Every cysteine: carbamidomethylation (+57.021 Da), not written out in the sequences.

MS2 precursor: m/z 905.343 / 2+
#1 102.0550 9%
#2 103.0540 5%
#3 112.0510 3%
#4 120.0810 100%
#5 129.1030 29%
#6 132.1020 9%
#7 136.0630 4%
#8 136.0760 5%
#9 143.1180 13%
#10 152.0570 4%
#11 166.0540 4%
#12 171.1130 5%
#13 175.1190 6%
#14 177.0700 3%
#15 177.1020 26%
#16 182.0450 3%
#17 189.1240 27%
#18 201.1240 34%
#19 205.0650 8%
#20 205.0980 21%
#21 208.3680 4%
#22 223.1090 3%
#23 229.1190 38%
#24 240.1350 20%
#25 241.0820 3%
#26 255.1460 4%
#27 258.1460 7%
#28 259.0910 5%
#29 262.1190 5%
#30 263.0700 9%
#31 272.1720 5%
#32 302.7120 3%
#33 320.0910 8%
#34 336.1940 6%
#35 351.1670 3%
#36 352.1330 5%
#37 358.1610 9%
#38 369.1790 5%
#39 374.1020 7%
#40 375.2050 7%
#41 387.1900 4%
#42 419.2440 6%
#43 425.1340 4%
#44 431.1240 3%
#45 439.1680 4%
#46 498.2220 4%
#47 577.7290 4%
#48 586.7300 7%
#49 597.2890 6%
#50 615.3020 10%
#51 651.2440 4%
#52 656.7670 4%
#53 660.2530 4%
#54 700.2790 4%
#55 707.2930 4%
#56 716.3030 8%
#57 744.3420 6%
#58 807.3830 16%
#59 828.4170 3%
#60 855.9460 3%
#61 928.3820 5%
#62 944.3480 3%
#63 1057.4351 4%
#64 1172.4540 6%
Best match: VEEKEES[Phospho]DEDM[Oxidation]GFGL
Match confidence: near certain, 99%
Modified residues: phosphorylation on S7 and oxidation on M11
Molecular formula: C71H109N16O35PS
Monoisotopic mass: 1808.6700 Da
Explained intensity: 70%
Backbone bonds with an ion: 7 of 14
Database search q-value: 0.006
Peptide ends: one end was not made by the enzyme
Stretches of unproven order: V1-E2, K4-E5, S7-G12
Fragment matches:
102.0550  Imm-E
120.0810  Imm-F
132.1020  y1
171.1130  y2-H2O
177.0700  int M[Oxidation]G-CO
177.1020  int GF-CO
189.1240  y2
201.1240  a2
205.0650  int M[Oxidation]G
205.0980  int GF
229.1190  b2
240.1350  int EK-H2O
241.0820  int EE-H2O
258.1460  int EK
259.0910  int EE
262.1190  int GFG
263.0700  int DM[Oxidation]
320.0910  int DM[Oxidation]G
336.1940  y3
352.1330  int M[Oxidation]GF
358.1610  b3
369.1790  int EEK-H2O
375.2050  y4-H2O
387.1900  int EEK
586.7300  b10-H3PO4++
597.2890  b5-H2O
615.3020  b5
660.2530  b11-H3PO4++
744.3420  b6
928.3820  b8-H3PO4
1057.4351  b9-H3PO4
1172.4540  b10-H3PO4

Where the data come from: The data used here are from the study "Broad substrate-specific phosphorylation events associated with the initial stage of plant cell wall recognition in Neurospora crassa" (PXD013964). The origin of the sample is Neurospora crassa. Sample details: strain: FGSC 2489; genotype: wild type; medium: Vogel's salts, pre-grown on 2% sucrose; treatment: glucomannodextrins; dose: 2 mM; time: 2 minute; extract: IMAC phosphopeptide enrichment. Protease for the digest: trypsin. Instrument of acquisition: Q Exactive.